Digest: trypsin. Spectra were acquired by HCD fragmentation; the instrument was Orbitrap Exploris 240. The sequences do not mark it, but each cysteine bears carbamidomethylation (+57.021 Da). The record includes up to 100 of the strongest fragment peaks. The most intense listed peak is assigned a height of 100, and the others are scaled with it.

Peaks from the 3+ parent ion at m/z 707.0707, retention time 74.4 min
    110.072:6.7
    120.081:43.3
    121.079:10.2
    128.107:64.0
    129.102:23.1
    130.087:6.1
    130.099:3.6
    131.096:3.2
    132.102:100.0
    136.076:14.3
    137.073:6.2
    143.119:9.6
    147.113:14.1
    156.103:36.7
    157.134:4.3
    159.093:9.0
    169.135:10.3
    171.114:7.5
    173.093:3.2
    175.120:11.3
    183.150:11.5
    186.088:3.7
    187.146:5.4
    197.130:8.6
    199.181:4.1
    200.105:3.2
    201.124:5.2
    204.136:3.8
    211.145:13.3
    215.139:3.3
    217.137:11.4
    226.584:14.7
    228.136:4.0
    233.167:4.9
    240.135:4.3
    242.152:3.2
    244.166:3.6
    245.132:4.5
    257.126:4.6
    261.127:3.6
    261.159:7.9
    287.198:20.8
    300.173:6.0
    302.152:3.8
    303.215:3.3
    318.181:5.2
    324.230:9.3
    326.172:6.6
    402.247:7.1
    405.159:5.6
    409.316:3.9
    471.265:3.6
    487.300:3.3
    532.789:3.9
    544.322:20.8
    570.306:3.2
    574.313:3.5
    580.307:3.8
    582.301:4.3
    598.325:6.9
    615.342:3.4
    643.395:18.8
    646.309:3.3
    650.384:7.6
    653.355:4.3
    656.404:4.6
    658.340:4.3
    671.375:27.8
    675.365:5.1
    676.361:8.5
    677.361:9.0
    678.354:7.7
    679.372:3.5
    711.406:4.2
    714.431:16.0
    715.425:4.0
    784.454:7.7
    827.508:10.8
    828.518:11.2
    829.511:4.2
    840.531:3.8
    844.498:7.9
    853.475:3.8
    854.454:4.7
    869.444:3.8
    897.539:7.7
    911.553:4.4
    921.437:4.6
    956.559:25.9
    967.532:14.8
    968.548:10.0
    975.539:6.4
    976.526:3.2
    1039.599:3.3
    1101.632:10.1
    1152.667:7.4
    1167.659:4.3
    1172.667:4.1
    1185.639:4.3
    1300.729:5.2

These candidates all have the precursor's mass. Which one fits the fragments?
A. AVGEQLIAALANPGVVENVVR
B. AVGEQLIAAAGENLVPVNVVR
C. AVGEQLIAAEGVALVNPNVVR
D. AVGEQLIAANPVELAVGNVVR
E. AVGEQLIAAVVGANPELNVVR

AVGEQLIAANPVELAVGNVVR, listed as D.

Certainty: very high
Labelled peaks:
| m/z | ion |
|---|---|
| 143.119 | a2 |
| 171.114 | b2 |
| 175.120 | y1 |
| 228.136 | b3 |
| 487.300 | y4 |
| 544.322 | y5 |
| 580.307 | b6-H2O |
| 598.325 | b6 |
| 643.395 | y6 |
| 711.406 | b7 |
| 714.431 | y7 |
| 827.508 | y8 |
| 828.518 | y8 isotope |
| 853.475 | b9 |
| 956.559 | y9 |
| 967.532 | b10 |
| 1152.667 | y11 |